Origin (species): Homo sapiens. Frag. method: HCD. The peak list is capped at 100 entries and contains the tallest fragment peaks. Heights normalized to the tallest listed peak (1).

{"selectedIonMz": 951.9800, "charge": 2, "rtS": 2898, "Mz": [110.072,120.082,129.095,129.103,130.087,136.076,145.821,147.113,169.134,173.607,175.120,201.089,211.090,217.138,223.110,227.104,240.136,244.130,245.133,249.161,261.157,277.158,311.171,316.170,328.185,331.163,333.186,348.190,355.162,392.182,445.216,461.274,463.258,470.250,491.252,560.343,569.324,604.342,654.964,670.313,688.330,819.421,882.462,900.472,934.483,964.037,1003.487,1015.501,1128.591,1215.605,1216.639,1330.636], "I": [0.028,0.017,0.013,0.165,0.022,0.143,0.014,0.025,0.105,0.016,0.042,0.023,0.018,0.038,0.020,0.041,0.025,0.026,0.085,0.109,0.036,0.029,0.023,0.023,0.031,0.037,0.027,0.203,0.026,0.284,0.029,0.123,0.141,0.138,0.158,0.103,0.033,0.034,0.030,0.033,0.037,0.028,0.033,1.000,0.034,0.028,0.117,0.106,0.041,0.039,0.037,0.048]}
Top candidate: LMAEKDSLDPSFVHASR
Estimated confidence: 99%
Lower-ranked matches: none
Matched intensity: 49%
Protein: KH domain-containing, RNA-binding, signal transduction-associated protein 2 (KHDRBS2, Q5VWX1)
Measured neutral mass: 1901.945 Da
Order not fixed by the main ion series: L1-M2, P10-F12, A15-S16
Assigned peaks: [(900.472, "y8"), (470.250, "y4"), (1003.487, "b9"), (1015.501, "y9"), (245.133, "b2"), (1330.636, "y12"), (175.120, "y1"), (1128.591, "y10"), (1215.605, "y11"), (217.138, "a2"), (331.163, "int(KDS)"), (688.330, "b6"), (569.324, "y5"), (882.462, "y8-H2O"), (670.313, "b6-H2O"), (445.216, "b4"), (110.072, "H immonium"), (333.186, "y3"), (244.130, "int(KD)"), (316.170, "b3"), (201.089, "int(AE)"), (120.082, "F immonium")]